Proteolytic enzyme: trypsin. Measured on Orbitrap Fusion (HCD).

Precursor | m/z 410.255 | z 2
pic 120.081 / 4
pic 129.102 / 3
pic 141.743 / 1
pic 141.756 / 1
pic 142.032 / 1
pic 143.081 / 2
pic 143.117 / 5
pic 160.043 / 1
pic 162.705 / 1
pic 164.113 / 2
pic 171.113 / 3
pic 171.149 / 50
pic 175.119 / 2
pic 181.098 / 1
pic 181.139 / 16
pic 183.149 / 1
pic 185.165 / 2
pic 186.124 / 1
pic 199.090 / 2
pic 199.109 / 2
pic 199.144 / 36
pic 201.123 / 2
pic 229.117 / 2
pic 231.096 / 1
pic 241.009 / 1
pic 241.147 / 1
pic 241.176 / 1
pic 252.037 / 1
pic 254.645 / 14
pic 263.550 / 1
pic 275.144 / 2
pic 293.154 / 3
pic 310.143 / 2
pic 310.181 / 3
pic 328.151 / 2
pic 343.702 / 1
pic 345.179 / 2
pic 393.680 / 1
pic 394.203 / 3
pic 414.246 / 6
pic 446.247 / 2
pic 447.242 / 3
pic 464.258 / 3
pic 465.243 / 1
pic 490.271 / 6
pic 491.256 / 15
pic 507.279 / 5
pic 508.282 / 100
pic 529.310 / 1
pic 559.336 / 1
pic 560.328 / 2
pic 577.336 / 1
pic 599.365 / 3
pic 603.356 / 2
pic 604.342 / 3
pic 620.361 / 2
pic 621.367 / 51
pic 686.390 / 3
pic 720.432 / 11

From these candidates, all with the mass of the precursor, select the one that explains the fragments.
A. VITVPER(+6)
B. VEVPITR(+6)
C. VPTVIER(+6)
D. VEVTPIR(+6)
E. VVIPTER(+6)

Option E: VVIPTER(+6).

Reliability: 99%
Assigned peaks: 181.139 -> y1; 310.181 -> y2; 508.282 -> y4; 254.645 -> y4++; 621.367 -> y5; 720.432 -> y6; 199.144 -> b2; 164.113 -> y1-NH3; 293.154 -> y2-NH3; 394.203 -> y3-NH3; 490.271 -> y4-H2O; 491.256 -> y4-NH3; 603.356 -> y5-H2O; 604.342 -> y5-NH3; 171.149 -> a2; 171.113 -> internal PT-CO; 181.098 -> internal PT-H2O; 199.109 -> internal PT; 231.096 -> internal TE; 328.151 -> internal PTE